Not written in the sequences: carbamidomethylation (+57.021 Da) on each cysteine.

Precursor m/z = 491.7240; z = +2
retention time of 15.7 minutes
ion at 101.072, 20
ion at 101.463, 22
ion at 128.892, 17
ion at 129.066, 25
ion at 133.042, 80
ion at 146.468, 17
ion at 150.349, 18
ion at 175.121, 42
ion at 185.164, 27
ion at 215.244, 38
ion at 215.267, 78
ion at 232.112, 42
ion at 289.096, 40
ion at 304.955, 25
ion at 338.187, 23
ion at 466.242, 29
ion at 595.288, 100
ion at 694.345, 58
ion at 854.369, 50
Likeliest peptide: GACVEQYR (confidence 99%)
Chemical formula: C40H63N13O14S | Precursor error: -0.4 ppm | Intensity explained: 62% | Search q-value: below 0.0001 | Observed mass: 981.433 Da | Stretches of unproven order: G1-A2
Ion assignments: 101.072: a2; 129.066: b2; 133.042: immonium C(cam); 175.121: y1; 289.096: b3; 338.187: y2; 466.242: y3; 595.288: y4; 694.345: y5; 854.369: y6

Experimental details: The material is from Mycobacterium tuberculosis. Cells grown statically in Middlebrook 7H9 with OADC, bead-beating lysis, SDS/DTT, 1D SDS-PAGE, in-gel trypsin digestion (fractionated or total load), C18 cleanup; nano-LC C18 with Q Exactive HF, data-dependent top-25 HCD. Experimental condition: material: cells; medium: Middlebrook 7H9 with OADC; extract: whole-cell lysate, in-gel trypsin digest. The digest was prepared with trypsin.